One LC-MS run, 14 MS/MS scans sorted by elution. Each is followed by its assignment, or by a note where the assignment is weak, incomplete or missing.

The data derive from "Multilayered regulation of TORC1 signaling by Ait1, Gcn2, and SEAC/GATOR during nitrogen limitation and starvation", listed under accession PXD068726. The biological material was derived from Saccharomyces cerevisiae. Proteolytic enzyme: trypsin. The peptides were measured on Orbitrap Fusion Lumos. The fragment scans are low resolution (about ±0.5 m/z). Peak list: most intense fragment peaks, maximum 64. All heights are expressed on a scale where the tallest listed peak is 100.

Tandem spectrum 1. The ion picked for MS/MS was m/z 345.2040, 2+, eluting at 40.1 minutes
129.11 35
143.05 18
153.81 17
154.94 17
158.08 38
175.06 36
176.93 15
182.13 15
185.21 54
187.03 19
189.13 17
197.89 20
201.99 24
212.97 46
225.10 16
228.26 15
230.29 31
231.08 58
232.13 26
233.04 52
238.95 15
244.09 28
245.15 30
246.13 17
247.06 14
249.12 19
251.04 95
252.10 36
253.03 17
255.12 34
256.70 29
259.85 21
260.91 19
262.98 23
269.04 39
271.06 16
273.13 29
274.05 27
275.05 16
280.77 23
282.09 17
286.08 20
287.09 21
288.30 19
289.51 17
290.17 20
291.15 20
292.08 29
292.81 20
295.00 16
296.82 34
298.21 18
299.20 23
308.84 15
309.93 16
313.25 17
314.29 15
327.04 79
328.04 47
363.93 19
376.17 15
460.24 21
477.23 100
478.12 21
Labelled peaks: none
Leading candidate: unassigned
Measured neutral mass: 688.393 Da

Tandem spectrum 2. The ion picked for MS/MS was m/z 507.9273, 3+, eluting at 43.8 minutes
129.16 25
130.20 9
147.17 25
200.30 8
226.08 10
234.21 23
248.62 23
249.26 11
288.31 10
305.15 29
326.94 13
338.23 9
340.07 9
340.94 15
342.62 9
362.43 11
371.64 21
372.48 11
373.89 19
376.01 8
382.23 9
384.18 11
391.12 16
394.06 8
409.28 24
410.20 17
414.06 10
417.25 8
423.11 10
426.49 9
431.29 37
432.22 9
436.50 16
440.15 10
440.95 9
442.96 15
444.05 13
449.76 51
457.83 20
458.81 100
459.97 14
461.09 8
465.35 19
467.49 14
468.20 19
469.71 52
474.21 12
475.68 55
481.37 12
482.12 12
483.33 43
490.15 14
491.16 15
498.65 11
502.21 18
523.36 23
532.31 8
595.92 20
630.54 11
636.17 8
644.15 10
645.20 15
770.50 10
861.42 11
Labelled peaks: 147.17 y1, 234.21 y2, 362.43 y3, 409.28 b3-H2O, 340.94 b6-H3PO4²⁺, 431.29 b7-H2O²⁺, 483.33 b9-H3PO4²⁺, 595.92 b11-H3PO4²⁺, 129.16 a1 or y1-H2O, 475.68 p-H3PO4³⁺, 502.21 p-H2O³⁺
Leading candidate: RRNS[+79.9663]IATPSPQSK
P(correct): 95%
Competing matches: none
Explained intensity: 26%; Measured neutral mass: 1520.760 Da

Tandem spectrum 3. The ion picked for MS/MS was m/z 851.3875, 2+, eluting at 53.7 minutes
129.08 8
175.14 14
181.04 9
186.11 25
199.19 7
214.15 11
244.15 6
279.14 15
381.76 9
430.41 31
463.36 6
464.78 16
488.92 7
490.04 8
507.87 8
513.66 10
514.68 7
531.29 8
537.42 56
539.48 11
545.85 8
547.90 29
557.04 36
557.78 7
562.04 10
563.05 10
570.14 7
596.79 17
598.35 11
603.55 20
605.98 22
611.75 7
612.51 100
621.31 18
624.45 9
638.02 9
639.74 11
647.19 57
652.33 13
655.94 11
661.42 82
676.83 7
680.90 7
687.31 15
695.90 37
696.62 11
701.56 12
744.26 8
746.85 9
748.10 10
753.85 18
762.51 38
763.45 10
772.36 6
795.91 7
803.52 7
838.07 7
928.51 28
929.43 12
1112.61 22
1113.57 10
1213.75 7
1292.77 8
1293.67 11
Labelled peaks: 175.14 y1, 537.42 y4, 762.51 y6, 513.66 y8²⁺, 605.98 y10²⁺, 696.62 y11²⁺, 214.15 b2, 928.51 y8-H3PO4, 1112.61 y10-H3PO4, 557.04 y10-H3PO4²⁺, 1293.67 y11-H3PO4, 1292.77 b12-H3PO4, 186.11 a2, 695.90 y12-H3PO4²⁺ or b12²⁺, 763.45 y6 isotope
Leading candidate: NVPT[+79.9663]PSPS[+79.9663]PKPQHR
P(correct): 95%
Competing matches: none
Explained intensity: 31%; Measured neutral mass: 1700.760 Da

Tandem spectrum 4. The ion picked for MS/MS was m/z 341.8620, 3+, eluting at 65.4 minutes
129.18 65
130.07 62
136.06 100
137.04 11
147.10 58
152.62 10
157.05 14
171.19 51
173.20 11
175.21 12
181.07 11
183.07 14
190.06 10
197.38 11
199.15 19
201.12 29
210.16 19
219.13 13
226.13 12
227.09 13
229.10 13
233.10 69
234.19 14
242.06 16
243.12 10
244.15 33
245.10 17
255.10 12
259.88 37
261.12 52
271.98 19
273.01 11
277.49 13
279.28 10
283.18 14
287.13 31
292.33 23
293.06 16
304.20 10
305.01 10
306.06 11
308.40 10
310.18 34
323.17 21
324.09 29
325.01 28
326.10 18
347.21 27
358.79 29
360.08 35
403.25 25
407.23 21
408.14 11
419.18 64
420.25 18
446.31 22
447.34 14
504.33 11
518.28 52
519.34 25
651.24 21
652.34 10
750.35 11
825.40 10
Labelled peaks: none
Leading candidate: not identified
Measured neutral mass: 1022.564 Da

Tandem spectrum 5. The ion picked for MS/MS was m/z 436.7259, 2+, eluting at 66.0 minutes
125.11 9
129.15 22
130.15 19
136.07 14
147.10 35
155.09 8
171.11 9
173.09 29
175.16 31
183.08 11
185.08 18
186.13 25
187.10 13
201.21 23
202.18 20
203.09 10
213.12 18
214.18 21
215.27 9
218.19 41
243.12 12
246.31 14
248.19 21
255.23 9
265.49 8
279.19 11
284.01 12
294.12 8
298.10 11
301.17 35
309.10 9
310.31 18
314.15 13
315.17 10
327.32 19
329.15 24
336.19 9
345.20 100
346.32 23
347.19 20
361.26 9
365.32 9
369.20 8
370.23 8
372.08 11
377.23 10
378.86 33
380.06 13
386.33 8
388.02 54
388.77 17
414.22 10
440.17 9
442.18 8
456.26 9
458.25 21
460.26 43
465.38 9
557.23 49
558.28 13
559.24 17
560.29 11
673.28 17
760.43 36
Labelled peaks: 147.10 y1, 248.19 y2, 345.20 y3, 460.26 y4, 557.23 y5, 279.19 y5²⁺, 203.09 b2, 442.18 y4-H2O, 185.08 b2-H2O, 298.10 b3-H2O, 175.16 a2, 558.28 y5 isotope
Leading candidate: DSLPDPTK
P(correct): 98%
Competing matches: none
Explained intensity: 29%; Measured neutral mass: 871.437 Da

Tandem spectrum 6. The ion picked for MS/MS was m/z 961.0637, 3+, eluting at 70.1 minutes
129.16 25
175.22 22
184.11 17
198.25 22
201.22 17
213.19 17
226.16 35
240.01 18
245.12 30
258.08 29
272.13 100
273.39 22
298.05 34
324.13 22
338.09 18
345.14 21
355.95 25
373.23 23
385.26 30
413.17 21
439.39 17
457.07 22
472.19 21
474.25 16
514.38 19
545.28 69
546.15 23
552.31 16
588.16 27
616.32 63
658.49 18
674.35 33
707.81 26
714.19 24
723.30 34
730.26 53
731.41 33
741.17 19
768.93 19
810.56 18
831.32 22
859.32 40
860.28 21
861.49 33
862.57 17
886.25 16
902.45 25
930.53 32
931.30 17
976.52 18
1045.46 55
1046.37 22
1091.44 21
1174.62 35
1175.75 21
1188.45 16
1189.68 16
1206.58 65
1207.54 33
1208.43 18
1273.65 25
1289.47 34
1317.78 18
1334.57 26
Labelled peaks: none
Leading candidate: no peptide assigned
Measured neutral mass: 2880.169 Da

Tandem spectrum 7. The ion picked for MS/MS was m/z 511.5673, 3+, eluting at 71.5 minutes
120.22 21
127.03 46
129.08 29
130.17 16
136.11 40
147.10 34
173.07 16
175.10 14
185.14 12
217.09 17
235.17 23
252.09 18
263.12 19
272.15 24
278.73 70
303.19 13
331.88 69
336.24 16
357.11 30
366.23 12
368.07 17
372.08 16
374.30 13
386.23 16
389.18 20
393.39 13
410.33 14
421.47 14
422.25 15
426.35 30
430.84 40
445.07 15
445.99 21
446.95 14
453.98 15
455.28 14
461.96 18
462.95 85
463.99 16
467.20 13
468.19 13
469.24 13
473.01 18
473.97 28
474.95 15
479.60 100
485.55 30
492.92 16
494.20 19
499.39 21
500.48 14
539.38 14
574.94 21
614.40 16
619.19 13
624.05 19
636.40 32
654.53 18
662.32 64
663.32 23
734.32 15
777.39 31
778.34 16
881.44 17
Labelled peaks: 147.10 y1, 357.11 y3, 734.32 y6, 624.05 y11²⁺, 173.07 b2, 619.19 y5-H2O, 430.84 y8-H3PO4²⁺, 574.94 y11-H3PO4²⁺ or b6
Leading candidate: GDNNSSHSPIS[+79.9663]PLK
P(correct): 95%
Competing matches: none
Explained intensity: 12%; Measured neutral mass: 1531.680 Da

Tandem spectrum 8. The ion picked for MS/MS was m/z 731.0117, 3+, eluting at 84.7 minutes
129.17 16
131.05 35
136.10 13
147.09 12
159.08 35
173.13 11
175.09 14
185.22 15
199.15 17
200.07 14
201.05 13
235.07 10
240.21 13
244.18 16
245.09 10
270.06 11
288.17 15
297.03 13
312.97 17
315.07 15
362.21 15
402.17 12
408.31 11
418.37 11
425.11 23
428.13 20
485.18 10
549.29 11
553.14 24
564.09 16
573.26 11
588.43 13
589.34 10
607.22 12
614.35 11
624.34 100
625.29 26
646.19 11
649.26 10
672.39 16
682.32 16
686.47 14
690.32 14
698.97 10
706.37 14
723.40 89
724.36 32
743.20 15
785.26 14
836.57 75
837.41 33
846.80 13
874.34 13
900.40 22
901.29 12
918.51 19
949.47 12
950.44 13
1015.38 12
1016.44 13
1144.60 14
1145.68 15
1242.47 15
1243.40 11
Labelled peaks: 175.09 y1, 288.17 y2, 425.11 y3, 624.34 y5, 723.40 y6, 362.21 y6²⁺, 836.57 y7, 949.47 y8, 159.08 b2, 402.17 b4, 1242.47 b11, 706.37 y6-NH3, 588.43 y10-H2O²⁺, 785.26 b8-H3PO4, 1015.38 b10-H3PO4, 131.05 a2, 625.29 y5 isotope, 724.36 y6 isotope, 837.41 y7 isotope, 1243.40 b11 isotope
Leading candidate: SANEKGS[+79.9663]EDDEILVAQHLR
P(correct): 95%
Competing matches: none
Explained intensity: 50%; Measured neutral mass: 2190.013 Da

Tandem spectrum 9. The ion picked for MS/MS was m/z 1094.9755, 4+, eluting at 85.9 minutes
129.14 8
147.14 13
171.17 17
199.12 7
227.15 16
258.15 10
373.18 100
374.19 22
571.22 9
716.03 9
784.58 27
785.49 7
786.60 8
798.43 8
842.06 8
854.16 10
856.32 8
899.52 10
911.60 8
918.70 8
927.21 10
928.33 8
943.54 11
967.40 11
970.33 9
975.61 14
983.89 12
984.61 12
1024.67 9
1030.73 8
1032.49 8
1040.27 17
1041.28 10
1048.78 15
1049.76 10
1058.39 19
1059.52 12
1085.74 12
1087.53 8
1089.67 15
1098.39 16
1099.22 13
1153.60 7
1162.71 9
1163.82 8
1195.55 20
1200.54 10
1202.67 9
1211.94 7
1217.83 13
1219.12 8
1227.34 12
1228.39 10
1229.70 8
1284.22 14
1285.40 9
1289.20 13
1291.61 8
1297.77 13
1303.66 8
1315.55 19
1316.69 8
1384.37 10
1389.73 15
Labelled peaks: 147.14 y1, 373.18 y3, 943.54 y8, 1058.39 y9, 716.03 y13²⁺, 784.58 y14²⁺, 842.06 y15²⁺, 983.89 y18²⁺, 1162.71 y21²⁺, 1227.34 y22²⁺, 171.17 b2, 258.15 b3, 899.52 b9, 1085.74 b11, 1200.54 b12, 1315.55 b13, 1291.61 b24²⁺, 129.14 y1-H2O, 1153.60 y21-H2O²⁺, 856.32 b17-H3PO4²⁺, 1098.39 y29³⁺ or y20²⁺, 374.19 y3 isotope, 1059.52 y9 isotope, 1316.69 b13 isotope
Leading candidate: IGSSADVIRADDDVS[+79.9663]NNDEEVENGLDHGNSNDRNNADPEK
P(correct): 95%
Competing matches: none
Explained intensity: 48%; Measured neutral mass: 4375.873 Da

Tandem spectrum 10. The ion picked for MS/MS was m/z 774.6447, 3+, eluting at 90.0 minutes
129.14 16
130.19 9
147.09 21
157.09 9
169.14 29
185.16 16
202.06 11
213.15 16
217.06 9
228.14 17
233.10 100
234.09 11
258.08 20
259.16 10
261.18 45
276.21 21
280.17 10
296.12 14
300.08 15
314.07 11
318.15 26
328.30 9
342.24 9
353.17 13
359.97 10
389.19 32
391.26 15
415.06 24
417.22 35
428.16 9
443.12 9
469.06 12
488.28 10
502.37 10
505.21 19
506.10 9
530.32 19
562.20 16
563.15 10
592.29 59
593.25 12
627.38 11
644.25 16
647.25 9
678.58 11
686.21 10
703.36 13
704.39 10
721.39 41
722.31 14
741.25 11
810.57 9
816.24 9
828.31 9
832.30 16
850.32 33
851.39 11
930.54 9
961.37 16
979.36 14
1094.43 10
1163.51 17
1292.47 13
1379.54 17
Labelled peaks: 147.09 y1, 276.21 y2, 391.26 y3, 505.21 y4, 592.29 y5, 721.39 y6, 850.32 y7, 979.36 y8, 1094.43 y9, 261.18 b2, 318.15 b3, 417.22 b4, 530.32 b5, 644.25 b6, 129.14 y1-H2O, 832.30 y7-H2O, 961.37 y8-H2O, 1292.47 y11-H3PO4, 1379.54 y12-H3PO4, 300.08 b3-H2O, 233.10 a2, 389.19 a4, 593.25 y5 isotope, 722.31 y6 isotope, 851.39 y7 isotope
Leading candidate: M[+15.9949]IGVLNNSSES[+79.9663]DEEESNDEK
P(correct): 65%
Competing matches: M[+15.9949]IGVLNNSS[+79.9663]ESDEEESNDEK (25%); M[+15.9949]IGVLNNS[+79.9663]SESDEEESNDEK (10%)
The fragments leave the site open.
Measured neutral mass: 2320.912 Da

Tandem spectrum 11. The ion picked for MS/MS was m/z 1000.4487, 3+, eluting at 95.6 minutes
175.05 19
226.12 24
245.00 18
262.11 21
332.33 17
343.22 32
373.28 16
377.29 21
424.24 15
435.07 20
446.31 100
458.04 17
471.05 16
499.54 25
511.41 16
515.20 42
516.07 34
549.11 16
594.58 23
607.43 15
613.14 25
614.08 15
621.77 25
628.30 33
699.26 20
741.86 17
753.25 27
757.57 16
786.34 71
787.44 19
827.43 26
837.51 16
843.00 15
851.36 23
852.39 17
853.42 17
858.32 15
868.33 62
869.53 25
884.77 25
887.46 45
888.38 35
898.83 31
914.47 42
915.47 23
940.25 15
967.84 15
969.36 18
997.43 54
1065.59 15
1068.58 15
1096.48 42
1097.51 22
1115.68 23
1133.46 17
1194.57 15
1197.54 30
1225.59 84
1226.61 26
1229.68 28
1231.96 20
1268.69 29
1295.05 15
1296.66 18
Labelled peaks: 175.05 y1, 262.11 y2, 446.31 y4, 613.14 y5, 343.22 b3, 471.05 b4, 377.29 b7²⁺, 868.33 b8, 997.43 b9, 499.54 b9²⁺, 1096.48 b10, 1225.59 b11, 1296.66 b12, 515.20 y5-H3PO4, 628.30 y6-H3PO4, 786.34 y8-H3PO4, 887.46 y9-H3PO4, 1229.68 y12-H3PO4, 851.36 b8-NH3, 1197.54 a11, 607.43 y11²⁺ or b6-H2O, 699.26 b13²⁺ or y7-H3PO4, 1268.69 b23-H2O²⁺ or a12, 967.84 p-H3PO4³⁺, 787.44 y8-H3PO4 isotope, 1097.51 b10 isotope, 1226.61 b11 isotope
Leading candidate: RADQGPQDEVEATQM[+15.9949]NDLTSAIS[+79.9663]PSSR
P(correct): 98%
Competing matches: none
Explained intensity: 55%; Measured neutral mass: 2998.324 Da

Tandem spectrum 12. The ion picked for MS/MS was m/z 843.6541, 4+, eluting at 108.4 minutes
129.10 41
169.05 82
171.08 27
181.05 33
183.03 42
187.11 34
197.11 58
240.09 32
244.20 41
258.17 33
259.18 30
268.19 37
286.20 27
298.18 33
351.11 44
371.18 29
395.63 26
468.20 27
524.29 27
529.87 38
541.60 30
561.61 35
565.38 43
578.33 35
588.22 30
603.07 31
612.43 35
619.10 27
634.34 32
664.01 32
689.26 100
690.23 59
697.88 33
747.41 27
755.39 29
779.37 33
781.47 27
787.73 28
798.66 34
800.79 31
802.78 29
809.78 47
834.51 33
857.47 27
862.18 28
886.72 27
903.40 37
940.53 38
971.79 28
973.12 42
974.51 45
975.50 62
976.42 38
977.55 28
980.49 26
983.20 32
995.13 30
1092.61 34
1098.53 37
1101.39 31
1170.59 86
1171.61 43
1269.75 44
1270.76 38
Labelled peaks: 181.05 y3²⁺, 689.26 y6, 903.40 y8, 974.51 y9, 1170.59 y11, 1269.75 y12, 1101.39 b20²⁺, 857.47 b24³⁺, 809.78 b15-H3PO4²⁺, 971.79 b28-H3PO4³⁺, 286.20 a3, 129.10 b2²⁺ or y1-H2O, 690.23 y6 isotope, 1171.61 y11 isotope, 1270.76 y12 isotope
Leading candidate: KKGSGEDDEEETETT[+79.9663]PTSTVPVATIAQETLK
P(correct): 40%
Competing matches: KKGS[+79.9663]GEDDEEETETTPTSTVPVATIAQETLK (15%); KKGSGEDDEEET[+79.9663]ETTPTSTVPVATIAQETLK (10%); KKGSGEDDEEETET[+79.9663]TPTSTVPVATIAQETLK (10%); something else (25%)
The fragments leave the site open.
Measured neutral mass: 3370.587 Da

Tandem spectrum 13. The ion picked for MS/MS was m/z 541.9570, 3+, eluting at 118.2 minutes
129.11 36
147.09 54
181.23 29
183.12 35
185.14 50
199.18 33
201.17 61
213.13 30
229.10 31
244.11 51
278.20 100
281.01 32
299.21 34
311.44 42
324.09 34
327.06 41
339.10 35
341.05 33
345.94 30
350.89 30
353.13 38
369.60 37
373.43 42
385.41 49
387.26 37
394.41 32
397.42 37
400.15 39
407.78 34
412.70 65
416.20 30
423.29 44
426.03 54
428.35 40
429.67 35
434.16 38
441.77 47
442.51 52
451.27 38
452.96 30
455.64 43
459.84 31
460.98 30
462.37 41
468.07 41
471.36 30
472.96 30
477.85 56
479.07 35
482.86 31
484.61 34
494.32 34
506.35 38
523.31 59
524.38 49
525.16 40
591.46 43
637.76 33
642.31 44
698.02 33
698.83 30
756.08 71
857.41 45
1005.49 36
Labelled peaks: none
Leading candidate: no confident match
Measured neutral mass: 1622.849 Da

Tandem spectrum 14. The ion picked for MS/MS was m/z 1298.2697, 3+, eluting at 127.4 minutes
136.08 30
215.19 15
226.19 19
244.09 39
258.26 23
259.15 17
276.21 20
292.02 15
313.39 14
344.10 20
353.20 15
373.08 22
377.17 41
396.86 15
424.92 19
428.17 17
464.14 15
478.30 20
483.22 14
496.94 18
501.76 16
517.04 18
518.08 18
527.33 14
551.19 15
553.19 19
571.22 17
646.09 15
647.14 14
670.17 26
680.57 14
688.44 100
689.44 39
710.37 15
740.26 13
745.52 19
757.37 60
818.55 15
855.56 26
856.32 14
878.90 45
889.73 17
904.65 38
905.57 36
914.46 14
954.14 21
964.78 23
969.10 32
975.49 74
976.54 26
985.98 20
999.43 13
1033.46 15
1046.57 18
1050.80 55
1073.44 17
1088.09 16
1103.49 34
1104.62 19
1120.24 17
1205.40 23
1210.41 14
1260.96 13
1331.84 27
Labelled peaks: 276.21 y2, 377.17 y3, 478.30 y4, 688.44 y6, 855.56 y7, 501.76 y8²⁺, 1073.44 y9, 878.90 y17²⁺, 244.09 b2, 757.37 y7-H3PO4, 904.65 y8-H3PO4, 975.49 y9-H3PO4, 1046.57 y10-H3PO4, 226.19 b2-H2O, 136.08 immonium Y, 689.44 y6 isotope, 976.54 y9-H3PO4 isotope
Leading candidate: ENYQELGSLQSSSQTQLENANAANNGAAFS[+79.9663]PLTTTR
P(correct): 90%
Competing matches: none
Explained intensity: 41%; Measured neutral mass: 3891.787 Da